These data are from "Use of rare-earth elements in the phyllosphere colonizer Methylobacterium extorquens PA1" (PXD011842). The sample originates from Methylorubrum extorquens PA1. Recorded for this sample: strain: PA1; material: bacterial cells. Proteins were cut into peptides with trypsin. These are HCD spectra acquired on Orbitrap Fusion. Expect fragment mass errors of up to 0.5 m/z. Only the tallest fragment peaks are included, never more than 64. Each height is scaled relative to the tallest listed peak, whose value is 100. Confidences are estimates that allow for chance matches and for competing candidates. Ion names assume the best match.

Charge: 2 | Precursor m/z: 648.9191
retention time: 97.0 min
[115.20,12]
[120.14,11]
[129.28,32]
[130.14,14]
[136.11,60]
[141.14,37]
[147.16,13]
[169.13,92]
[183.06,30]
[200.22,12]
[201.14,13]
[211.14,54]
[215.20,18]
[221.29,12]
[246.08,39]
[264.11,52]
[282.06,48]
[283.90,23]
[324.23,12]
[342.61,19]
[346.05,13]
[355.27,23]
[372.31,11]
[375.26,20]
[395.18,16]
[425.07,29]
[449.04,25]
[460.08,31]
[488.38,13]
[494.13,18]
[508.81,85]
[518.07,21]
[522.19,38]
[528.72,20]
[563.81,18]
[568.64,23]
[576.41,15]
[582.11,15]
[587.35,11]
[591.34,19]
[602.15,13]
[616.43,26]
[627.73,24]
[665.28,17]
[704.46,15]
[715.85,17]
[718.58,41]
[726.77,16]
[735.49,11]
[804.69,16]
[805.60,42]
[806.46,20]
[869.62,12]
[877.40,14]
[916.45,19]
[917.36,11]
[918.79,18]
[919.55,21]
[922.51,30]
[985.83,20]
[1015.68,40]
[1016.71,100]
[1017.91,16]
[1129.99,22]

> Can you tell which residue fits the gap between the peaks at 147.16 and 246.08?
Delta = 98.92; match: valine (V) (residue mass 99.07).

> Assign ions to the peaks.
147.16 is y1+ +K; 246.08 is y2+ +V; 718.58 is y6+; 805.60 is y7+ +S; 918.79 is y8+ +I; 460.08 is y8++; 1015.68 is y9+ +P; 508.81 is y9++; 169.13 is b2+ +AP; 282.06 is b3+ +L; 264.11 is b3-H2O+; 141.14 is a2+; 120.14 is imm(F); 806.46 is y7+ M+1

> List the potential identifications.
APLPISVFIIVK, 99%

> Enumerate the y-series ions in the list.
y1, y2, y6, y7, y8 and y9.

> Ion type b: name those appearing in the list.
b2 and b3.

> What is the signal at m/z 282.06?
The signal at m/z 282.06 corresponds to b3+, namely the first 3 residues (APL), charge 1+.